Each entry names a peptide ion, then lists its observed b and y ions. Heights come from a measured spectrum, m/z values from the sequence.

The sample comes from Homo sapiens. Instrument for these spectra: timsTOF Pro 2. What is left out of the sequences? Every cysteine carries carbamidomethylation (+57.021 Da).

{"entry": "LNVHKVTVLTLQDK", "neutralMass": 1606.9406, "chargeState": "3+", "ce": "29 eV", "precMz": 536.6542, "peak_list": [[228.134, 39, "b(2)"], [262.140, 53, "y(2)"], [390.198, 40, "y(3)"], [446.274, 100, "b(8)^2+"], [464.262, 19, "b(4)"], [503.282, 71, "y(4)"], [572.850, 35, "y(10)^2+"], [592.357, 47, "b(5)"], [604.330, 58, "y(5)"], [641.380, 48, "y(11)^2+"], [690.914, 30, "y(12)^2+"], [691.425, 35, "b(6)"], [717.414, 75, "y(6)"], [731.425, 47, "b(13)^2+"], [747.936, 43, "y(13)^2+"], [792.473, 36, "b(7)"], [816.483, 8, "y(7)"], [891.541, 28, "b(8)"], [917.530, 26, "y(8)"], [1016.599, 78, "y(9)"], [1144.694, 27, "y(10)"]]}

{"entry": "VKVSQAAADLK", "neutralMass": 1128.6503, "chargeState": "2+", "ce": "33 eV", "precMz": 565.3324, "peak_list": [[260.197, 29, "y(2)"], [327.239, 22, "b(3)"], [446.261, 52, "y(4)"], [517.298, 19, "y(5)"], [542.330, 30, "b(5)"], [588.335, 100, "y(6)"], [613.367, 40, "b(6)"], [755.441, 34, "b(8)"], [803.426, 44, "y(8)"], [870.468, 18, "b(9)"], [902.494, 48, "y(9)"]]}

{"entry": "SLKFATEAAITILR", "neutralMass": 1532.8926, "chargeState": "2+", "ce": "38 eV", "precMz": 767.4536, "peak_list": [[329.218, 70, "b(3)"], [401.287, 6, "y(3)"], [476.287, 100, "b(4)"], [502.335, 32, "y(4)"], [547.324, 71, "b(5)"], [615.419, 17, "y(5)"], [648.372, 28, "b(6)"], [686.456, 69, "y(6)"], [757.493, 36, "y(7)"], [777.414, 16, "b(7)"], [848.451, 28, "b(8)"], [886.536, 54, "y(8)"], [919.488, 6, "b(9)"], [987.583, 45, "y(9)"], [1032.572, 17, "b(10)"], [1058.620, 37, "y(10)"], [1205.689, 61, "y(11)"], [1333.784, 6, "y(12)"]]}

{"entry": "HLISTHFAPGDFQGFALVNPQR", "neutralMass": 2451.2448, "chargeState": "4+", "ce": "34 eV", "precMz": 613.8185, "peak_list": [[345.190, 100, "b(6)^2+"], [364.234, 17, "b(3)"], [400.230, 97, "y(3)"], [454.243, 56, "b(8)^2+"], [514.273, 47, "y(4)"], [552.314, 15, "b(5)"], [588.793, 42, "b(11)^2+"], [613.342, 59, "y(5)"], [662.328, 65, "b(12)^2+"], [689.373, 18, "b(6)"], [726.426, 33, "y(6)"], [754.868, 38, "b(14)^2+"], [797.463, 41, "y(7)"], [836.441, 67, "b(7)"], [907.478, 35, "b(8)"], [944.531, 33, "y(8)"], [1001.553, 15, "y(9)"]]}